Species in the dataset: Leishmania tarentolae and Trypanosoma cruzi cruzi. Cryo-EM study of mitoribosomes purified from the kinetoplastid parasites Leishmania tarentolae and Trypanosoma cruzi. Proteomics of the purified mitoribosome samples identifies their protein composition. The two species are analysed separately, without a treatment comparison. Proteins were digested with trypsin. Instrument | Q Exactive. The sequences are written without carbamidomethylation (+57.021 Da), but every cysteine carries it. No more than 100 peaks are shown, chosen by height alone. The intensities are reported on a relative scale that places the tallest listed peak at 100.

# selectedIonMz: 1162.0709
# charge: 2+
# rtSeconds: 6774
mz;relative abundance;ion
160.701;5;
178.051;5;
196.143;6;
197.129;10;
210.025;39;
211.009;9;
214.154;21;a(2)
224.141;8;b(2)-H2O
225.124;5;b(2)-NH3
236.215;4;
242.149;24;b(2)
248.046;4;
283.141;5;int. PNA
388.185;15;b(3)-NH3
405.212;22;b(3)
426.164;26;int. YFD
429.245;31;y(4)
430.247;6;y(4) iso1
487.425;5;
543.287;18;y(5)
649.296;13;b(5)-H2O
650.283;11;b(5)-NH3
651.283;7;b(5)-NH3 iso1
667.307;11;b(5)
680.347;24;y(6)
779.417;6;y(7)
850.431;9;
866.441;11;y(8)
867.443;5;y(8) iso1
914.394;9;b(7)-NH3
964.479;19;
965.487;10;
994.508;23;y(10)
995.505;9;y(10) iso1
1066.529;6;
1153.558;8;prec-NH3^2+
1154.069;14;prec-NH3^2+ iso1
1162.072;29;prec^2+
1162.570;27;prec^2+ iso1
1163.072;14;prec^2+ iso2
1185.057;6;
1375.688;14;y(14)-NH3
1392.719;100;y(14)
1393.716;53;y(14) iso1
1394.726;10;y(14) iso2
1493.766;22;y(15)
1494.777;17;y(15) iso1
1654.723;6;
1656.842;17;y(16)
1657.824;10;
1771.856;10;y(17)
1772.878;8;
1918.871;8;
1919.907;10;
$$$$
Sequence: QLYFDYTPSTLGASVHNPNAK
Confidence: very high
Modified residues: none; Elemental formula: C105H155N27O33; Mass error: -0.4 ppm; Cleavages seen: 12 of 20; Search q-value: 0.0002; Neutral mass: 2322.127 Da; Order not fixed by the main ion series: Q1-L2, P8-L11, G12-A13, P18-K21